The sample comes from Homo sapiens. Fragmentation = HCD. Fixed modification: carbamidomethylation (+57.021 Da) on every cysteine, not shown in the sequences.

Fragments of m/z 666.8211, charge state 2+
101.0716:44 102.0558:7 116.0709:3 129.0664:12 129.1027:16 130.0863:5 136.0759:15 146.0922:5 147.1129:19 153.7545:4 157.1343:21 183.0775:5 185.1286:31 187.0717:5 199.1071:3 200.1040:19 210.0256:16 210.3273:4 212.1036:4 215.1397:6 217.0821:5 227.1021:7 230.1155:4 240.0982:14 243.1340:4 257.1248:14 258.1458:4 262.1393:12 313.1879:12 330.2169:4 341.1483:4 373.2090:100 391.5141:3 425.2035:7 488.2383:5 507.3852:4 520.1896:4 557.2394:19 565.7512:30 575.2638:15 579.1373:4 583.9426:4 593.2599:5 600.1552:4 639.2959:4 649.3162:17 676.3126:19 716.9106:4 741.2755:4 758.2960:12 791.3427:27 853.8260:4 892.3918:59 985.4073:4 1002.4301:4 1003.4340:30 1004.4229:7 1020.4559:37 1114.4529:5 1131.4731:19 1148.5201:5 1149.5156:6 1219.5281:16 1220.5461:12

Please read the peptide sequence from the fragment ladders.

Precursor: m/z 666.8211; charge: 2+; neutral mass: 1331.628 Da.

Reading from the C-terminal end, the y series starts at water plus a proton (19.018):
y1 147.1129: +128.0951 = K
y3 373.2090: +226.0961 = possibly E + P (order not shown)
y4 488.2383: +115.0293 = D
y5 575.2638: +87.0255 = S
y6 676.3126: +101.0488 = T
y7 791.3427: +115.0301 = D
y8 892.3918: +101.0491 = T
y9 1020.4559: +128.0641 = Q
y10 1148.5201: +128.0642 = Q
Last y -> MH+ (whole peptide): 184.11 = possibly A + L/I (order not shown)

b-ion series, N-terminus onward, starting at 1.007 (a proton):
b2 185.1286: +184.1213 = possibly A + L/I (order not shown)
b3 313.1879: +128.0593 = Q

So far the sequence reads (184.1213 Da)QQTDTSD(226.0961 Da)K, with masses in place of the unread parts.

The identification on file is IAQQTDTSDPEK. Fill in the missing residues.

184.1213: IA, 184.121 by calculation
226.0961: PE, 226.095 by calculation
Whole peptide: calculated 1331.620 Da, measured 1331.628.

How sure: 99%
Fragment ions:
y1 +K	147.1129
y3 +PE	373.2090
y4 +D	488.2383
y5 +S	575.2638
y6 +T	676.3126
y7 +D	791.3427
y8 +T	892.3918
y9 +Q	1020.4559
y10 +Q	1148.5201
y11 +A	1219.5281
b2 +IA	185.1286
b3 +Q	313.1879
y1-H2O	129.1027
y1-NH3	130.0863
y2-H2O	258.1458
y9-H2O	1002.4301
y9-NH3	1003.4340
y10-NH3	1131.4731
y10-H2O²⁺	565.7512
a2	157.1343
internal PE-CO	199.1071
internal AQ	200.1040
internal QT-H2O	212.1036
internal TD	217.0821
internal PE	227.1021
internal QT	230.1155
internal QQ	257.1248
immonium Q	101.0716
immonium E	102.0558
y10+i	1149.5156